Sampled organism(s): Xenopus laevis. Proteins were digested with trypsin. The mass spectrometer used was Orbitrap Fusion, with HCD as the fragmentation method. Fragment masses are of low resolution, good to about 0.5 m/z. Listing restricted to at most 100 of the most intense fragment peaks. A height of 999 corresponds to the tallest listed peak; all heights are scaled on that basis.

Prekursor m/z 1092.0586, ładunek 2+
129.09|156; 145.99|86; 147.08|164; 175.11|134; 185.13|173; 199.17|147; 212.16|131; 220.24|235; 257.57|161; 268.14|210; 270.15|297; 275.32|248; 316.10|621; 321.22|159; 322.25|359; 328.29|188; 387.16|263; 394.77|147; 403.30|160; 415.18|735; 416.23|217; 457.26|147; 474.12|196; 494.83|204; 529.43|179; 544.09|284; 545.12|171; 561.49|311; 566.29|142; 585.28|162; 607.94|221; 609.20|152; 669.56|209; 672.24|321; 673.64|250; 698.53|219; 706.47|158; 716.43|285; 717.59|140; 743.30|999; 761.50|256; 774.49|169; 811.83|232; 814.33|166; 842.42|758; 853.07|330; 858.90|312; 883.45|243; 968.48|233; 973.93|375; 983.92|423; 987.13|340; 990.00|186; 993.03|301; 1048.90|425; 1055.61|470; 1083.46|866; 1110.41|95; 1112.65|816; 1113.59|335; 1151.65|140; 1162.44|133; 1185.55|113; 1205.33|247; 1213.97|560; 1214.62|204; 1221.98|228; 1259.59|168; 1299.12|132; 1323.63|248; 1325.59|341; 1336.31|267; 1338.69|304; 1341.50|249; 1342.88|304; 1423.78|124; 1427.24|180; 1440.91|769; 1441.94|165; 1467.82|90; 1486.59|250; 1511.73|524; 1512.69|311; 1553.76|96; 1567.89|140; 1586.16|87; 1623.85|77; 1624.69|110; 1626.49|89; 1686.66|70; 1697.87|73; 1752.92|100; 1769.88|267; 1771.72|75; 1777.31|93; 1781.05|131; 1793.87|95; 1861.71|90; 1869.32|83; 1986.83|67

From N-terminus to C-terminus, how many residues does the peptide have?
Its length is 20 residues.

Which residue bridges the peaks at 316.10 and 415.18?
The residue matching the gap of 99.08 is valine (V), residue mass 99.07.

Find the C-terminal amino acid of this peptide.
Lysine, i.e. K.

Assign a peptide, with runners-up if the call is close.
SPMVEQAVQTGPLENQAQKK, 99%

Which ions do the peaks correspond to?
129.09 -> y1-H2O, 147.08 -> y1, 185.13 -> b2, 275.32 -> y2, 316.10 -> b3, 387.16 -> a4, 403.30 -> y3, 415.18 -> b4, 416.23 -> b4 isotope, 457.26 -> y4-NH3, 585.28 -> y5-NH3, 672.24 -> b6, 716.43 -> y6, 717.59 -> y6 isotope, 743.30 -> b7, 814.33 -> a8, 842.42 -> b8, 1048.90 -> y19²⁺, 1055.61 -> y9, 1083.46 -> prec-H2O²⁺, 1112.65 -> y10, 1113.59 -> y10 isotope, 1338.69 -> b13, 1423.78 -> y13-NH3, 1440.91 -> y13, 1441.94 -> y13 isotope, 1467.82 -> b14, 1511.73 -> y14, 1512.69 -> y14 isotope, 1553.76 -> a15

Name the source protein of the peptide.
Protein LSM14 homolog B-A (lsm14b-a, Q68FI1), residues 191 to 210; the same sequence is also encoded elsewhere (other genes: 4).

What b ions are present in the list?
b2, b3, b4, b6, b7, b8, b13 and b14.

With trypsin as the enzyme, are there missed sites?
Missed after K19; count 1.

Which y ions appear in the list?
y1, y2, y3, y6, y9, y10, y13, y14 and y19.